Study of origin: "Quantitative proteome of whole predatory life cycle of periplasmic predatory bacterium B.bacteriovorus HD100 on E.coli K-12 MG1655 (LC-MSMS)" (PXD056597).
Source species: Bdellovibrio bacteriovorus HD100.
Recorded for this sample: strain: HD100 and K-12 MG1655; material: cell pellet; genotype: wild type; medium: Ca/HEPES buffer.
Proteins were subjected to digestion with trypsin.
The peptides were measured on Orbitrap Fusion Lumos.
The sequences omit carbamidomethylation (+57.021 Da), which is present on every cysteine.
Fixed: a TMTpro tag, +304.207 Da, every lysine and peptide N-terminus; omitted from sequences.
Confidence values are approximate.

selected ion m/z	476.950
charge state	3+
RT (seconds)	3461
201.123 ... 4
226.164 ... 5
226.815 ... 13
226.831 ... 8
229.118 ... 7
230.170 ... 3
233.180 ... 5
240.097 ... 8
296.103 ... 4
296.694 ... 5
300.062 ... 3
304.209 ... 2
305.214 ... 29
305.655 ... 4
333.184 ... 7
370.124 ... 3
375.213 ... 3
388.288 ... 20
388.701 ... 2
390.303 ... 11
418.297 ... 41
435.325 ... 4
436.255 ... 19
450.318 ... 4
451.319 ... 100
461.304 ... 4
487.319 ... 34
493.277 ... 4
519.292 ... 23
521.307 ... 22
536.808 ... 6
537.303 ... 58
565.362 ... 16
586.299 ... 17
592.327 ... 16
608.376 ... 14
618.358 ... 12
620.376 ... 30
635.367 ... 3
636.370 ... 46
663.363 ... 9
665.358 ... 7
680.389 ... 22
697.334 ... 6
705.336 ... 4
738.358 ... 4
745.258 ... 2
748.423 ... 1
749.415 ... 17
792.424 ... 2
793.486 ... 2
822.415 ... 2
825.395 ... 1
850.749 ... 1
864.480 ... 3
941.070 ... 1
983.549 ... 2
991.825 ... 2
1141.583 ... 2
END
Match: MTVIDNK
ID confidence: 99%
Molecular formula: C50[13C]14H111N11[15N]4O18S
Backbone bonds with an ion: 6 of 6
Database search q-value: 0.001
Protein match: GTP cyclohydrolase 1 (folE, Q6MK87)
Residues whose order the peaks leave open: none
Assignments: y1 at 451.319, b2 at 537.303, b3 at 636.370, tag ion at 305.214, b2-H2O at 519.292, y3 at 680.389, b1 at 436.255, y2 at 565.362, a3 at 608.376, b3-H2O at 618.358, y3-NH3 at 663.363, ID internal at 229.118, y1^2+ at 226.164, TV internal at 201.123, b5 at 864.480